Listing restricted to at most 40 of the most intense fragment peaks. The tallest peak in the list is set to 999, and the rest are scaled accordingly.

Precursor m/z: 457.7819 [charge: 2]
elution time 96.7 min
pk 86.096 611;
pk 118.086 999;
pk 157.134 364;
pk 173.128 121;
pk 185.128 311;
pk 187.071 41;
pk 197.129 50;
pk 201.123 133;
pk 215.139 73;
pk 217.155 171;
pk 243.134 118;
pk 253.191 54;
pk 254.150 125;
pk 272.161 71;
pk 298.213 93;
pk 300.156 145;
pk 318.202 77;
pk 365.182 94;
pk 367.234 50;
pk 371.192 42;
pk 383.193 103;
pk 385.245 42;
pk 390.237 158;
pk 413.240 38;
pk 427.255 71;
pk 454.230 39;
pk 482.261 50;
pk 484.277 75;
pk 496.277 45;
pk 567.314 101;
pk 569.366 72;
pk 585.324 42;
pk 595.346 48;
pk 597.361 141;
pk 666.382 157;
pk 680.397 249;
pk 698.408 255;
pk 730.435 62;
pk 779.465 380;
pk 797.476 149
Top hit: ALLEGLTVV
Confidence: 0.99
Modifications: none | Theoretical neutral mass: 913.5484 Da | Bonds covered: 7 of 8 | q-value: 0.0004 | Observed mass: 913.549 Da
Annotation: L/I immonium at 86.096 | y_1+ at 118.086 | a_2+ at 157.134 | int(TV-CO) at 173.128 | b_2+ at 185.128 | int(EG) at 187.071 | int(LT-H2O) at 197.129 | int(TV) at 201.123 | int(LT) at 215.139 | y_2+ at 217.155 | int(LE) at 243.134 | int(GLT-H2O) at 254.150 | int(GLT) at 272.161 | b_3+ at 298.213 | int(LEG) at 300.156 | y_3+ at 318.202 | int(LLEG) at 413.240 | b_4+ at 427.255 | b_5+ at 484.277 | a_6+ at 569.366 | b_6+ at 597.361 | b_7-H2O+ at 680.397 | b_7+ at 698.408 | y_7+ at 730.435 | b_8-H2O+ at 779.465 | b_8+ at 797.476

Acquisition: The sample was taken from Homo sapiens. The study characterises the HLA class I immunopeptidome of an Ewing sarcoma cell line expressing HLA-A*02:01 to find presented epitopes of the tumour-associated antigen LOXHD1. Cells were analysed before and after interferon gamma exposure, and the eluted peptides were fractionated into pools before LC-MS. Experimental condition: run type: fraction series; strain: SK-N-MC expressing HLA-A*02:01; material: cells; health: Ewing sarcoma; treatment: interferon gamma; dose: 100 IU/mL; time: 24 h; extract: HLA class I peptides (bb7.2 immunoprecipitation); fraction: 10. Data were acquired on peptides that had not been treated with a protease. MS2 spectra: HCD, acquired on Orbitrap Fusion.